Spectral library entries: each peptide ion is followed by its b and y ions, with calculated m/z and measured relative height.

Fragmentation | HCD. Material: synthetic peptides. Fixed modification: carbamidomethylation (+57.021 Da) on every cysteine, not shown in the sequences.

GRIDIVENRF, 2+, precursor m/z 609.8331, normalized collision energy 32
166.086:12 = y1+
214.130:30 = b2+
322.187:5 = y2+
327.214:5 = b3+
327.700:1 = b6++
392.222:1 = b7++
436.230:86 = y3+
442.241:100 = b4+
503.272:1 = y8++
527.294:49 = b9++
555.325:31 = b5+
565.273:23 = y4+
581.322:6 = y9++
654.393:38 = b6+
664.341:36 = y5+
777.425:64 = y6+
783.436:61 = b7+
892.452:34 = y7+
897.479:12 = b8+
1005.536:28 = y8+

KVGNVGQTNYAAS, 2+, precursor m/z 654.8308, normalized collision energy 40
106.050:49 = y1+
177.087:44 = y2+
228.171:7 = b2+
285.192:10 = b3+
399.235:11 = b4+
498.303:27 = b5+
531.272:32 = b10++
555.325:11 = b6+
683.383:26 = b7+
784.431:13 = b8+
898.474:100 = b9+
1061.537:13 = b10+

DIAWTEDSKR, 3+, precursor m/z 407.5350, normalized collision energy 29
175.119:21 = y1+
195.627:3 = y3++
229.118:18 = b2+
300.155:2 = b3+
368.185:16 = y6++
390.246:16 = y3+
461.225:16 = y7++
496.743:12 = y8++
505.273:20 = y4+
553.285:11 = y9++
634.315:32 = y5+
735.363:100 = y6+

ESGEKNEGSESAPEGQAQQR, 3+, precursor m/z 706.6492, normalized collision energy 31
175.119:3 = y1+
217.082:7 = b2+
274.103:2 = b3+
303.178:3 = y2+
403.146:2 = b4+
416.178:1 = b8++
431.236:5 = y3+
457.228:100 = y8++
459.694:1 = b9++
492.746:7 = y9++
502.273:9 = y4+
524.215:3 = b10++
531.241:1 = b5+
567.731:5 = b11++
603.249:1 = b12++
630.332:4 = y5+
645.284:3 = b6+
687.353:26 = y6+
774.326:3 = b7+
816.396:11 = y7+
831.348:3 = b8+
844.356:1 = b17++
913.449:95 = y8+
918.380:4 = b9+
951.433:1 = y18++
972.414:1 = b19++
984.486:4 = y9+
1047.422:2 = b10+
1071.518:4 = y10+
1134.455:2 = b11+
1205.492:8 = b12+

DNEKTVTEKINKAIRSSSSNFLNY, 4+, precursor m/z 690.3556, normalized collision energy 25
182.081:34 = y1+
230.077:1 = b2+
296.124:35 = y2+
359.120:1 = b3+
409.208:2 = y3+
556.277:1 = y4+
579.804:1 = b10++
580.992:1 = b15+++
636.825:1 = b11++
687.331:1 = b6+
691.364:1 = y18+++
697.034:2 = b19+++
700.873:1 = b12++
735.049:49 = b20+++
736.391:1 = b13++
784.071:100 = b21+++
821.766:60 = b22+++
859.780:50 = b23+++
1102.069:3 = b20++
1175.604:7 = b21++
1232.146:1 = b22++

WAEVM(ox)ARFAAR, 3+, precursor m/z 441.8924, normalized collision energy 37
175.119:100 = y1+
246.156:10 = y2+
258.124:8 = b2+
310.685:8 = y5++
317.193:22 = y3+
346.204:44 = y6++
419.721:11 = y7++
464.262:50 = y4+
469.255:15 = y8++
533.777:18 = y9++
569.295:27 = y10++

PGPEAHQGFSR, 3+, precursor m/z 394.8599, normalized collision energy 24
155.081:22 = b2+
175.119:4 = y1+
262.151:4 = y2+
295.140:8 = b6++
359.169:9 = b7++
366.183:4 = y6++
381.177:5 = b4+
401.701:14 = y7++
409.219:3 = y3+
452.214:7 = b5+
466.241:32 = y4+
514.749:47 = y9++
543.260:100 = y10++
589.273:11 = b6+
594.299:25 = y5+
731.358:7 = y6+
802.395:8 = y7+
931.438:5 = y8+

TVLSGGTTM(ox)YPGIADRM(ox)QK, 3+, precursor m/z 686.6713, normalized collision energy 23
147.113:1 = y1+
201.123:60 = b2+
289.658:1 = y4++
314.207:12 = b3+
382.690:1 = y6++
401.239:5 = b4+
458.261:1 = b5+
515.282:1 = b6+
516.269:2 = y9++
578.308:2 = y4+
597.800:2 = y10++
616.330:1 = b7+
671.318:3 = y11++
693.335:1 = y5+
717.378:1 = b8+
721.842:6 = y12++
764.372:1 = y6+
772.366:4 = y13++
800.877:12 = y14++
829.387:42 = y15++
864.413:4 = b9+
872.903:81 = y16++
929.445:100 = y17++
978.979:1 = y18++
1031.530:3 = y9+
1194.594:1 = y10+

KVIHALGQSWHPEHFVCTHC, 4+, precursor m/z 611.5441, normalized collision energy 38
179.048:100 = y1+
228.171:5 = b2+
239.660:15 = b4++
316.107:39 = y2+
341.255:5 = b3+
417.155:12 = y3+
478.314:13 = b4+
480.694:8 = y7++
549.351:12 = b5+
577.186:25 = y4+
593.742:5 = y9++
676.254:12 = y5+
677.873:6 = b12++
742.394:4 = b13++
810.923:4 = b14++
823.323:10 = y6+
1186.477:19 = y9+

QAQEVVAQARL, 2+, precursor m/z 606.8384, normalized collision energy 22
132.102:1 = y1+
200.103:18 = b2+
288.203:10 = y2+
328.162:13 = b3+
359.240:22 = y3+
443.261:1 = y8++
457.204:11 = b4+
487.299:27 = y4+
507.291:15 = y9++
541.291:24 = b10++
542.809:3 = y10++
556.273:18 = b5+
558.336:85 = y5+
655.341:15 = b6+
657.404:100 = y6+
726.378:6 = b7+
756.473:35 = y7+
854.437:4 = b8+
885.515:28 = y8+
925.474:2 = b9+
1013.574:26 = y9+
1084.611:4 = y10+